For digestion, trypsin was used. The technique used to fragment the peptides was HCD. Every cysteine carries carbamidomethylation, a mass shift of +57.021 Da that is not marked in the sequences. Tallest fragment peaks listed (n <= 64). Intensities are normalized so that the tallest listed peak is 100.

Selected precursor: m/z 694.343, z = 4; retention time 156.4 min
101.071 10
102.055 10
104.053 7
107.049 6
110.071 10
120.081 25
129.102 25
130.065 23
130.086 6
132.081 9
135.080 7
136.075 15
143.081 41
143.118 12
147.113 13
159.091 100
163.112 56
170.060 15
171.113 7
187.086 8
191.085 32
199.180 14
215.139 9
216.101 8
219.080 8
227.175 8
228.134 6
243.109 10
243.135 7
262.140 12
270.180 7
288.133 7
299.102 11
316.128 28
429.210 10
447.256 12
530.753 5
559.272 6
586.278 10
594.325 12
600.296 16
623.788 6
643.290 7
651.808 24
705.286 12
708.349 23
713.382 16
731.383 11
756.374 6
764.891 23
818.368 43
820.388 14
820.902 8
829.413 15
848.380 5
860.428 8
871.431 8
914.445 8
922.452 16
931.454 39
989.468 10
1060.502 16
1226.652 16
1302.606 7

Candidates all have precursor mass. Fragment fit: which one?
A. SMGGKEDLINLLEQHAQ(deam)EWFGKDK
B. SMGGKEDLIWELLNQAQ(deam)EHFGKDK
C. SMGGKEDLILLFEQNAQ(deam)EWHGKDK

The answer is SMGGKEDLIWELLNQAQ(deam)EHFGKDK, option B. Ion types: b and y; matched: 11 for A, 21 for B and 8 for C.

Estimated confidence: 99%
Fragment annotation: {"147.113": "y1+", "262.140": "y2+", "447.256": "y4+", "594.325": "y5+", "731.383": "y6+", "860.428": "y7+", "989.468": "y8+", "1060.502": "y9+", "530.753": "y9++", "1302.606": "y11+", "651.808": "y11++", "708.349": "y12++", "764.891": "y13++", "829.413": "y14++", "922.452": "y15++", "219.080": "b2+", "705.286": "b7+", "818.368": "b8+", "931.454": "b9+", "559.272": "b10++", "623.788": "b11++", "129.102": "y1-H2O+", "130.086": "y1-NH3+", "586.278": "y10-NH3++", "643.290": "y11-NH3++", "756.374": "y13-NH3++", "820.902": "y14-NH3++", "191.085": "a2+", "199.180": "LI-CO internal", "215.139": "EL-CO internal", "227.175": "LI internal", "228.134": "LN internal", "243.109": "NQ internal", "243.135": "EL internal", "288.133": "WE-CO internal", "316.128": "WE internal", "429.210": "IWE internal", "101.071": "imm(Q)", "102.055": "imm(E)", "104.053": "imm(M)", "110.071": "imm(H)", "120.081": "imm(F)", "159.091": "imm(W)"}